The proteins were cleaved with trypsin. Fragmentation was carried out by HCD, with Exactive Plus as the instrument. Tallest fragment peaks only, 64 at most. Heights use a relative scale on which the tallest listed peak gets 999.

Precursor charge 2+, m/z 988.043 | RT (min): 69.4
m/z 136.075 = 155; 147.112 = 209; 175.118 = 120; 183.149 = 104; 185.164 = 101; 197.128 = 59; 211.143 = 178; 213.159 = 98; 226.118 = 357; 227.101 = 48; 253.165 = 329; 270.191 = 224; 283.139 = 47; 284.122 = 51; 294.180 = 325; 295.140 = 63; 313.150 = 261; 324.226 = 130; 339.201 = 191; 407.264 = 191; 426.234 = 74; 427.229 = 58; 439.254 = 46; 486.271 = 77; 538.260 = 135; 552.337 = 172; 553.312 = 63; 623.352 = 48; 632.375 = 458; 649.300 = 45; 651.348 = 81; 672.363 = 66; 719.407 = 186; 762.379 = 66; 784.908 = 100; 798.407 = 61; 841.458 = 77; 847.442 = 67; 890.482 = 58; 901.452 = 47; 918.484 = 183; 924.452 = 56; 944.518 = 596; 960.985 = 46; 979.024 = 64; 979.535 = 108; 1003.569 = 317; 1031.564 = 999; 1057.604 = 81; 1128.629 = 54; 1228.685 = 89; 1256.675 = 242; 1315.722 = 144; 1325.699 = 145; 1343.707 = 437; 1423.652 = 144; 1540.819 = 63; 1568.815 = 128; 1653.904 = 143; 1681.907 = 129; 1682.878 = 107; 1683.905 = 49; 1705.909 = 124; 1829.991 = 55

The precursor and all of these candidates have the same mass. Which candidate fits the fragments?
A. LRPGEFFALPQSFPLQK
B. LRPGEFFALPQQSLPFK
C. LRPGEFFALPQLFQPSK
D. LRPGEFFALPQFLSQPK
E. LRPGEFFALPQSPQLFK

Option E: LRPGEFFALPQSPQLFK. Matching b and y ions: 15 for A, 15 for B, 12 for C, 12 for D and 21 for E.

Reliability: 99%
Explained peaks:
  147.112 y1
  294.180 y2
  407.264 y3
  632.375 y5
  719.407 y6
  944.518 y8
  1057.604 y9
  1705.909 y15
  270.191 b2
  553.312 b5
  847.442 b7
  918.484 b8
  1031.564 b9
  1128.629 b10
  1256.675 b11
  1343.707 b12
  672.363 b12 2+
  1568.815 b14
  784.908 b14 2+
  1681.907 b15
  841.458 b15 2+
  253.165 b2-NH3
  901.452 b8-NH3
  1325.699 b12-H2O
  890.482 a8
  1003.569 a9
  1228.685 a11
  1315.722 a12
  1540.819 a14
  1653.904 a15
  979.024 parent-H2O 2+
  979.535 parent-NH3 2+
  183.149 internal LP-CO
  211.143 internal LP
  226.118 internal PQ
  284.122 internal PGE
  295.140 internal PQS-H2O
  313.150 internal PQS
  339.201 internal LPQ
  426.234 internal LPQS
  486.271 internal PQLF
  538.260 internal PQSPQ
  649.300 internal PGEFFA
  651.348 internal PQSPQL